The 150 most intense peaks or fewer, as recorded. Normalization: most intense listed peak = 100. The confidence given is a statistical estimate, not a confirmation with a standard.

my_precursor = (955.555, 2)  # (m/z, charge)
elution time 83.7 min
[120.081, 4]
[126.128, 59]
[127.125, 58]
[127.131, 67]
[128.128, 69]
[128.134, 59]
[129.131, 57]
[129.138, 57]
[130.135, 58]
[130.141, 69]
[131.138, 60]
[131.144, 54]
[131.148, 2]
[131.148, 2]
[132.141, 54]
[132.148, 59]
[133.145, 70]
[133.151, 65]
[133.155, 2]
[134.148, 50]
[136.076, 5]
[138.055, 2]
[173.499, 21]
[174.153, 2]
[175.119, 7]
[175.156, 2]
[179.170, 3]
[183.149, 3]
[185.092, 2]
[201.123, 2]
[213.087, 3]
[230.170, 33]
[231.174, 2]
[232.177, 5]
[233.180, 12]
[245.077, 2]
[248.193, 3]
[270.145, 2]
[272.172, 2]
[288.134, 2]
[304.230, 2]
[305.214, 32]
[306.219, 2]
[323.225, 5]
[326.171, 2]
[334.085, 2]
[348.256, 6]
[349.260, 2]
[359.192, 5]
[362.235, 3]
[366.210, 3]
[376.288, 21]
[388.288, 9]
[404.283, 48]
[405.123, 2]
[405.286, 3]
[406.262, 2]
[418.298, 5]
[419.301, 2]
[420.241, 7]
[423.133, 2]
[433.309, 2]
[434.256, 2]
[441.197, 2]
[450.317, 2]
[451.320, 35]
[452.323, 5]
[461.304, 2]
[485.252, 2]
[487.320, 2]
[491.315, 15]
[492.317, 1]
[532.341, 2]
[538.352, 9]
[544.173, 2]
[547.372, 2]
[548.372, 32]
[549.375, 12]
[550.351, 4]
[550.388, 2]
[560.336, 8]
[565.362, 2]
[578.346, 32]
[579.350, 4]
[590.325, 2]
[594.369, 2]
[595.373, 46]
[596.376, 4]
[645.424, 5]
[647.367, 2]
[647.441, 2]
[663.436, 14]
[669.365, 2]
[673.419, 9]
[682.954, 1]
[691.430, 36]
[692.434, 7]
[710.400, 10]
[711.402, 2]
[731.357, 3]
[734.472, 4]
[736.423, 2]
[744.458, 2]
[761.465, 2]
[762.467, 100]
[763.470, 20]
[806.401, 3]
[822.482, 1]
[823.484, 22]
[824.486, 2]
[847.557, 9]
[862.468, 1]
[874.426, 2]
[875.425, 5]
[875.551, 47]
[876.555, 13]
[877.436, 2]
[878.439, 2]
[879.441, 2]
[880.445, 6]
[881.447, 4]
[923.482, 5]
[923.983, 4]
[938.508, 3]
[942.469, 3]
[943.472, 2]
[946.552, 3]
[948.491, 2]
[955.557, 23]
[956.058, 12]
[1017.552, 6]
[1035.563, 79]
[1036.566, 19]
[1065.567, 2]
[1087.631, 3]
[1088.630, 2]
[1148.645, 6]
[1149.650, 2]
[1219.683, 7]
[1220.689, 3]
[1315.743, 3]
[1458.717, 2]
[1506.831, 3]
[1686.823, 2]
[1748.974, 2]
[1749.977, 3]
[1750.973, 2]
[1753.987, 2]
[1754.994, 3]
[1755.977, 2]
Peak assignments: {"762.467": "b5", "1035.563": "y7", "133.145": "reporter ion", "128.128": "reporter ion", "130.141": "reporter ion", "127.131": "reporter ion", "133.151": "reporter ion", "131.138": "reporter ion", "132.148": "reporter ion", "126.128": "reporter ion", "128.134": "reporter ion", "127.125": "reporter ion", "130.135": "reporter ion", "129.131": "reporter ion", "129.138": "reporter ion", "131.144": "reporter ion", "132.141": "reporter ion", "134.148": "reporter ion", "404.283": "b1", "875.551": "b6", "595.373": "y3", "691.430": "b4", "451.320": "y1", "578.346": "b3", "305.214": "tag ion", "955.557": "parent++", "823.484": "y5", "376.288": "a1", "763.470": "b5 iso1", "1036.566": "y7 iso1", "491.315": "b2", "663.436": "a4", "876.555": "b6 iso1", "956.058": "parent++ iso1", "710.400": "y4", "673.419": "b4-H2O", "847.557": "a6", "538.352": "y2", "560.336": "b3-H2O", "1219.683": "y9", "692.434": "b4 iso1", "1148.645": "y8", "1017.552": "y7-H2O", "359.192": "internal SSIA", "452.323": "y1 iso1", "734.472": "a5", "596.376": "y3 iso1", "579.350": "b3 iso1", "550.351": "a3", "1087.631": "b8", "1315.743": "b10", "1220.689": "y9 iso1", "946.552": "parent-H2O++", "938.508": "y6", "213.087": "internal PD", "405.286": "b1 iso1", "1506.831": "y12", "441.197": "internal PDLD", "433.309": "y1-H2O", "1149.650": "y8 iso1", "131.148": "reporter ion", "1088.630": "b8 iso1", "201.123": "internal SI", "824.486": "y5 iso1", "133.155": "reporter ion", "744.458": "b5-H2O", "185.092": "internal PD-CO", "326.171": "internal IPD", "306.219": "tag ion iso1", "711.402": "y4 iso1", "131.148": "reporter ion", "492.317": "b2 iso1"}
Sequence: [+304.2071]-VSSIAIPDLDGSK[+304.2071] (99%)
Mods: a TMTpro tag on the N-terminus and a TMTpro tag on K13
Molecular formula: C72[13C]14H146N16[15N]4O27
Theoretical neutral mass: 1909.1017 Da
Intensity explained: 85%
Bonds covered: 12 of 12
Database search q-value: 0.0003
Organism: Rattus norvegicus
Observed mass: 1909.095 Da

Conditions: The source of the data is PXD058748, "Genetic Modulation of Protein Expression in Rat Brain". Biological source: Rattus norvegicus. Recorded for this sample: material: whole brain. enzyme=trypsin. Mass spectrometer Orbitrap Fusion, fragmentation HCD.